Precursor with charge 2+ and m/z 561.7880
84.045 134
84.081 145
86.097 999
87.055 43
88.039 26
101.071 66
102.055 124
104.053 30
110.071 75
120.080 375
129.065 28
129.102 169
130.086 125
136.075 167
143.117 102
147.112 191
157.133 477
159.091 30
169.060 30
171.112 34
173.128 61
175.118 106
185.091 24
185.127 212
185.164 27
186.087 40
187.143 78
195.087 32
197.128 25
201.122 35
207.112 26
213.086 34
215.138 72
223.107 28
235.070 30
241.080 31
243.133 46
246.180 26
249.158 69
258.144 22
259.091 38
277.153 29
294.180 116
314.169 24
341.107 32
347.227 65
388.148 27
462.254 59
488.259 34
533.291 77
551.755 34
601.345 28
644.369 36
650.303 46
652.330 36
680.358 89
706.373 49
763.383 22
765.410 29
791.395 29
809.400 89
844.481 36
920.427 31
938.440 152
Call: ALEEFADSIK (very high)
Modified residues: none
Matched intensity: 70%
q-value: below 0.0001
From protein: Exocyst complex component 7 (EXOC7, A0A671XPM6)
Location: 447-456
Taxon: Sparus aurata
Order not shown by the fragments: A1-L2, S8-I9
Fragment annotation:
m/z 84.045: Imm-E-18
m/z 84.081: Imm-K-17
m/z 86.097: Imm-L/I
m/z 88.039: Imm-D
m/z 102.055: Imm-E
m/z 120.080: Imm-F
m/z 129.102: y(1)-18
m/z 130.086: y(1)-17
m/z 147.112: y(1)
m/z 157.133: a(2)
m/z 173.128: internal SI-28
m/z 185.127: b(2)
m/z 201.122: internal SI
m/z 215.138: internal LE-28
m/z 241.080: internal EE-18
m/z 243.133: internal LE
m/z 258.144: y(5)-18^2
m/z 259.091: internal EE
m/z 314.169: b(3)
m/z 347.227: y(3)
m/z 462.254: y(4)
m/z 533.291: y(5)
m/z 680.358: y(6)
m/z 791.395: y(7)-18
m/z 809.400: y(7)
m/z 920.427: y(8)-18
m/z 938.440: y(8)

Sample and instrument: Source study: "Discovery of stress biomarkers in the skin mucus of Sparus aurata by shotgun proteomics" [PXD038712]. The sample was sourced from Sparus aurata. Conditions of this sample: material: skin mucus; treatment: hypoxia. Protein cleavage by trypsin. Run on Q Exactive.